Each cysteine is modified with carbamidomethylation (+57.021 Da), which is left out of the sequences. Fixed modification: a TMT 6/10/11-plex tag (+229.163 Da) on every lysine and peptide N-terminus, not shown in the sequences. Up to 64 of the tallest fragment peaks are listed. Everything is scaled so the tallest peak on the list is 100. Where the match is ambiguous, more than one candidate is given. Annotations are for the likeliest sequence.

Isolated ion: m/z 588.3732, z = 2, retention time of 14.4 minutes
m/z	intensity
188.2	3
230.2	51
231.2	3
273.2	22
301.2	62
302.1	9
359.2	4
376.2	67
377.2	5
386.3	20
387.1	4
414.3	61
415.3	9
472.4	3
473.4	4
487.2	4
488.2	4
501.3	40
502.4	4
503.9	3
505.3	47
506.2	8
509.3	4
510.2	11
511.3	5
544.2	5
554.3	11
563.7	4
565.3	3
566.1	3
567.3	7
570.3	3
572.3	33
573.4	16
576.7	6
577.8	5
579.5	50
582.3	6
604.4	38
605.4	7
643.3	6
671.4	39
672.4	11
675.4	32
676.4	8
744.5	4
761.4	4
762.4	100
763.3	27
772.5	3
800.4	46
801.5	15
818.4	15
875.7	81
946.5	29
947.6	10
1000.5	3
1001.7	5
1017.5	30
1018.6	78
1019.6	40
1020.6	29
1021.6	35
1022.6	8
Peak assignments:
376.2	y1 +K
505.3	y2 +E
604.4	y3 +V
675.4	y4 +A
762.4	y5 +S
875.7	y6 +I
301.2	b1 +A
414.3	b2 +I
501.3	b3 +S
572.3	b4 +A
671.4	b5 +V
800.4	b6 +E
359.2	y1-NH3
487.2	y2-H2O
488.2	y2-NH3
744.5	y5-H2O
554.3	b4-H2O
273.2	a1
386.3	a2
473.4	a3
772.5	a6
579.5	precursor-H2O²⁺
377.2	y1+i
415.3	b2+i
502.4	b3+i
506.2	y2+i
573.4	b4+i
605.4	y3+i
672.4	b5+i
676.4	y4+i
763.3	y5+i
801.5	b6+i
Putative peptide: AISAVEK, probability 0.99
Mods: only the fixed ones; Theoretical neutral mass: 1174.7327 Da; Explained intensity: 67%; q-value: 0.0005; Species: Homo sapiens; Order not fixed by the main ion series: none

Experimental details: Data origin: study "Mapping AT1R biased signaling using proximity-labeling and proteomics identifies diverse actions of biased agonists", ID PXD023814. The material is from Homo sapiens. Cleavage enzyme: trypsin. These are CID spectra. MS2 resolution: low (0.5 m/z tolerance).